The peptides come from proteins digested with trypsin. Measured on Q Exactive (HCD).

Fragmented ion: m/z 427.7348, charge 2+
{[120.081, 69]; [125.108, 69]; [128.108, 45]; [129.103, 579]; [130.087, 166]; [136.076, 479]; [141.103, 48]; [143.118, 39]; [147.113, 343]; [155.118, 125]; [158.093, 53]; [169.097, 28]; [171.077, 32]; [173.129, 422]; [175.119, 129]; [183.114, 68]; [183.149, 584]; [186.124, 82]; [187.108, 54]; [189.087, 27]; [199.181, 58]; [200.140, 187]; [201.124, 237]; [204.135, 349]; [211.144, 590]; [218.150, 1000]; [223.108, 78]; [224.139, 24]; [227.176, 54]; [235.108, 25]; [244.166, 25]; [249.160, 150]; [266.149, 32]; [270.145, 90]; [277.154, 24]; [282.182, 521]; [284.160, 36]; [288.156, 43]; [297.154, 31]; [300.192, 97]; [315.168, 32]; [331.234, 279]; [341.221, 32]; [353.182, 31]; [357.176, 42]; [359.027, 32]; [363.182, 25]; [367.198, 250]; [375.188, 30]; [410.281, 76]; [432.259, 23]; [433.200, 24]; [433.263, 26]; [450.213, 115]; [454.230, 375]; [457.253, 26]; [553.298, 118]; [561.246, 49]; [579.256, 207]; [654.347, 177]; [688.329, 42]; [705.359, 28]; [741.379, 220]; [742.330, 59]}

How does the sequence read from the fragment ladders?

The precursor sits at m/z 427.7348 with charge 2+, so the neutral mass is 853.455 Da.

y series from the C-terminal end, starting value H2O + H+ (19.018):
y1 147.113: +128.095 = K
y2 204.135: +57.022 = G
y3 367.198: +163.063 = Y
y4 454.230: +87.032 = S
y5 553.298: +99.068 = V
y6 654.347: +101.049 = T
y7 741.379: +87.032 = S
From the end of the y ladder to the whole peptide (MH+): 113.08 = L/I

Record: peptide LSTVSYGK, matched; mass 853.455 Da, calculated. The masses do not tell L from I, so that choice is not read from the ladders.

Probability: 99%
Ions assigned: 147.113 y1; 204.135 y2; 367.198 y3; 454.230 y4; 553.298 y5; 277.154 y5 2+; 654.347 y6; 741.379 y7; 201.124 b2; 129.103 y1-H2O; 130.087 y1-NH3; 186.124 y2-H2O; 187.108 y2-NH3; 183.114 b2-H2O; 284.160 b3-H2O; 173.129 a2; 270.145 internal STV-H2O; 288.156 internal STV; 375.188 internal STVS; 136.076 imm(Y)